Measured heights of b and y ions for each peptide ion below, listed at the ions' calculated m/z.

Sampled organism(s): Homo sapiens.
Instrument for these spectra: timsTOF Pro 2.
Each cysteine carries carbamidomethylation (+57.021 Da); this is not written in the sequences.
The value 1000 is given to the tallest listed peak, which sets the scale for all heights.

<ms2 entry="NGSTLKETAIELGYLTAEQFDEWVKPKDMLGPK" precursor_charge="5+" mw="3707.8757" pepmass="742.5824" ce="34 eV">
<mz>771.903 1060.030 730.373 1015.542 572.796 909.466 831.421 714.389 902.458 845.437 788.433 1144.584 1198.104</mz>
<intensity>1000 869 771 729 713 672 623 590 467 418 385 287 74</intensity>
<ion>"y13++" "y18++" "b7" "b10" "b11++" "y15++" "b8" "y12++" "b9" "y14++" "y7" "b11" "y20++"</ion>
</ms2>

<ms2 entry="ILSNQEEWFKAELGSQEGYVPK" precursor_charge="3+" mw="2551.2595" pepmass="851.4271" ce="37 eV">
<mz>1163.553 964.473 998.986 556.309 343.234 1220.095 776.904 1105.524 794.904 995.481 738.362 539.282 1077.557 244.166 1063.016 823.415 1120.037 1147.542 703.370 866.931 673.841 1277.637 563.319 1155.058 685.352 869.944 314.207 227.175 934.465 1000.473 814.394 907.452 1206.600 820.420 692.361</mz>
<intensity>1000 937 670 638 620 575 570 570 534 480 443 430 425 421 412 407 398 389 375 371 353 344 330 330 317 308 294 290 258 258 244 244 190 186 177</intensity>
<ion>"y20++" "y9" "y17++" "b5" "y3" "y21++" "y14++" "b19++" "b13++" "b17++" "b12++" "y10++" "y10" "y2" "y18++" "b14++" "y19++" "b9" "y13++" "b15++" "b11++" "y12" "y5" "b20++" "b6" "y15++" "b3" "b2" "y16++" "b8" "b7" "y8" "y11" "y7" "y6"</ion>
</ms2>

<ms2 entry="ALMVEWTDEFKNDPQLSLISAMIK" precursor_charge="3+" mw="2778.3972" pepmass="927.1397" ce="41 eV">
<mz>838.885 600.855 549.307 1298.145 662.391 779.437 1183.091 975.006 902.914 316.169 462.274 415.237 1232.625 831.407 1200.702 1025.530 1118.570 391.237 862.507 730.359 1103.649 1159.572 544.280 975.591 1579.710 1075.476 1315.729</mz>
<intensity>1000 985 933 852 837 830 696 652 629 622 593 585 570 526 467 459 459 452 452 400 363 363 341 341 326 319 185</intensity>
<ion>"b14++" "y11++" "y5" "y22++" "y6" "y14++" "y20++" "y17++" "b15++" "b3" "y4" "b4" "y21++" "b7" "y11" "y18++" "y19++" "y3" "y8" "b6" "y10" "b20++" "b5" "y9" "b13" "b9" "y12"</ion>
</ms2>

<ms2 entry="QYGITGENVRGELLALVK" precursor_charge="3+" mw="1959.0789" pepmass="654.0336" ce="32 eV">
<mz>749.933 699.409 806.475 670.898 349.151 709.357 916.517 834.986 606.377 907.494 801.418 543.386 656.471 588.294 563.282 652.815</mz>
<intensity>1000 691 559 450 323 323 306 276 256 235 224 221 206 197 179 59</intensity>
<ion>"y14++" "y13++" "y15++" "y12++" "b3" "b13++" "y17++" "y16++" "y11++" "b17++" "b15++" "y5" "y6" "b11++" "b5" "b12++"</ion>
</ms2>